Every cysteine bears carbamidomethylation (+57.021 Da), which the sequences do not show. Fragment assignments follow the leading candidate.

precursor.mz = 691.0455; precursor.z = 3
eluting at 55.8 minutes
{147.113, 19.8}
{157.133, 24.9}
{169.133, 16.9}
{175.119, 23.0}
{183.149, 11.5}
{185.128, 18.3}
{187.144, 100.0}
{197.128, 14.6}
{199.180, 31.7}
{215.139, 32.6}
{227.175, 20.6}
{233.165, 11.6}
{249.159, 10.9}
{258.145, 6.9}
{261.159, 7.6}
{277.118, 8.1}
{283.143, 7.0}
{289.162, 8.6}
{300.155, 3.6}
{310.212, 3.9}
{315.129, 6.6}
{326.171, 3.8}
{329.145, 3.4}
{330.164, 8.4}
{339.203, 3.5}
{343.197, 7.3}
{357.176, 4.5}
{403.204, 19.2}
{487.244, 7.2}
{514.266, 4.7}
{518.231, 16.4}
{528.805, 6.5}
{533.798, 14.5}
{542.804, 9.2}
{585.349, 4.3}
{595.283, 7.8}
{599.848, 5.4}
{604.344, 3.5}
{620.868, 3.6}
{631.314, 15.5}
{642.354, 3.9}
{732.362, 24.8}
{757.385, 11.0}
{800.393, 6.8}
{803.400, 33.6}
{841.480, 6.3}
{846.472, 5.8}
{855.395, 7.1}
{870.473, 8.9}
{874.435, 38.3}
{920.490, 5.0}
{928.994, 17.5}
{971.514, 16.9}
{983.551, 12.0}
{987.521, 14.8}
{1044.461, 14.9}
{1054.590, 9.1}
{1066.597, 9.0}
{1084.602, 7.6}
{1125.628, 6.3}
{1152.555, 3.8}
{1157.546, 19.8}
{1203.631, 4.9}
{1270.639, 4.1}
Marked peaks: {"175.12": "y1", "289.16": "y2", "403.20": "y3", "518.23": "y4", "631.31": "y5", "732.36": "y6", "803.40": "y7", "874.44": "y8", "987.52": "y9", "928.99": "y16 2+", "215.14": "b2", "330.16": "b3", "971.51": "b8", "1084.60": "b9", "542.80": "b9 2+", "197.13": "b2-H2O", "1066.60": "b9-H2O", "533.80": "b9-H2O 2+", "187.14": "a2", "157.13": "internal LA-CO", "185.13": "internal LA", "199.18": "internal IL-CO", "227.18": "internal IL"}
Match: TIDELRDKILAATIDNNR (confidence 0.99)
PTMs: none
Chemical formula: C87H151N27O31
Explained intensity: 63%
Protein match: IF rod domain-containing protein (KRT13, A0A3Q1LJB2)

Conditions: The proteins were cleaved with trypsin. Instrument of acquisition: Q Exactive HF.